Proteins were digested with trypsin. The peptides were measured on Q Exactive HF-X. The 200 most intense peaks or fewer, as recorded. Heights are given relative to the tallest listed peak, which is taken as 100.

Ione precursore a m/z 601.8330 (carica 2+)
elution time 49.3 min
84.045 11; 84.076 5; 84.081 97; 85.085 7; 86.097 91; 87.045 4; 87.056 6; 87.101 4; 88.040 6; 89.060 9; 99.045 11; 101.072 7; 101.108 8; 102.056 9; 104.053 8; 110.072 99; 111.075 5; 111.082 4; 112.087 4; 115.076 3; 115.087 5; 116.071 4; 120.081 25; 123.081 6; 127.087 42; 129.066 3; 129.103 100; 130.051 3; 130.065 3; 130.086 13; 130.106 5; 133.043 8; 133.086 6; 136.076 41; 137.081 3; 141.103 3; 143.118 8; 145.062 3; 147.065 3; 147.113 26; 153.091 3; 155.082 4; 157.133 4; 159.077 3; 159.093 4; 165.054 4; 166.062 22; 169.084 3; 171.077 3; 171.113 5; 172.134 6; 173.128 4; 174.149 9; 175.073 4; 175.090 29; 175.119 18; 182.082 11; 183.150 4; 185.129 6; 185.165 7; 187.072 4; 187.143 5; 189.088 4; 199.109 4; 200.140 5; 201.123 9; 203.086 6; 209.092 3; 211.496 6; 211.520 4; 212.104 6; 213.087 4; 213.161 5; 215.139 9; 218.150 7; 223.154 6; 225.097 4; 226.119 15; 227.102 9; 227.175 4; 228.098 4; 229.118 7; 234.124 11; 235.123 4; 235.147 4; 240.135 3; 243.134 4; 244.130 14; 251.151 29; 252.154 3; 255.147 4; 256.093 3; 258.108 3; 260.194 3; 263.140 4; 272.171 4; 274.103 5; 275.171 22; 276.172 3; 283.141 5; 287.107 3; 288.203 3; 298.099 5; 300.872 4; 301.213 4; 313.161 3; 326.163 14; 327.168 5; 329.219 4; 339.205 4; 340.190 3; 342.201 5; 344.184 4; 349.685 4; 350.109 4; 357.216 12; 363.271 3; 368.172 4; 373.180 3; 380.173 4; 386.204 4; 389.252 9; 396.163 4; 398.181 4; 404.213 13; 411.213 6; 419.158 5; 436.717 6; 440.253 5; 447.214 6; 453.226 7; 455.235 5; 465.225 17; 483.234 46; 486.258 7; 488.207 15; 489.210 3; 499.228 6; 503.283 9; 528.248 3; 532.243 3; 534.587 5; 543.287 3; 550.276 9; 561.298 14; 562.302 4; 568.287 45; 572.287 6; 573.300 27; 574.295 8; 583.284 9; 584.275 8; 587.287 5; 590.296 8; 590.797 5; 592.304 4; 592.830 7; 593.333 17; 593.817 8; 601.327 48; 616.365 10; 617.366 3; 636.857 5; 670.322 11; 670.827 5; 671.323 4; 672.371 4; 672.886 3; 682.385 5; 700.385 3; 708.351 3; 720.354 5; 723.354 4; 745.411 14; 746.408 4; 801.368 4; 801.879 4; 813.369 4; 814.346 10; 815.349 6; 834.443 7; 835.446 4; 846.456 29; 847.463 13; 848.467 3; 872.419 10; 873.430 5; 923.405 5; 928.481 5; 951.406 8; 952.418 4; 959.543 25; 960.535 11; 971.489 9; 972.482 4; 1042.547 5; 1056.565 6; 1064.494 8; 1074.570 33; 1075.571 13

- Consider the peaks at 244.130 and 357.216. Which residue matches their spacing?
  The gap comes to 113.086. The residue that fits is leucine or isoleucine (L/I), residue mass 113.084.

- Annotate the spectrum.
  147.113: y1 +K | 218.150: y2 +A | 275.171: y3 +G | 404.213: y4 +E | 503.283: y5 +V | 616.365: y6 +L | 745.411: y7 +E | 846.456: y8 +T | 959.543: y9 +I | 1074.570: y10 +N(deam) | 244.130: b2 +KN(deam) | 357.216: b3 +I | 700.385: b6 +TEL | 1056.565: b10 | 129.103: y1-H2O | 130.086: y1-NH3 | 200.140: y2-H2O | 201.123: y2-NH3 | 386.204: y4-H2O | 486.258: y5-NH3 | 226.119: b2-H2O | 227.102: b2-NH3 | 339.205: b3-H2O | 340.190: b3-NH3 | 440.253: b4-H2O | 682.385: b6-H2O | 101.108: a1 | 329.219: a3 | 592.830: parent-H2O++ | 258.108: int(EGA) | 342.201: int(ELV) | 344.184: int(ITE) | 84.045: imm E-H2O | 84.081: imm K-NH3 | 86.097: imm L/I | 102.056: imm E | 85.085: imm K-NH3 isotope | 87.101: imm L/I isotope | 276.172: y3 isotope | 617.366: y6 isotope | 746.408: y7 isotope | 847.463: y8 isotope | 848.467: y8 2nd isotope | 1075.571: y10 isotope

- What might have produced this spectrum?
  KN(deam)ITELVEGAK, firm

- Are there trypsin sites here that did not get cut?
  1 left uncut: after K1.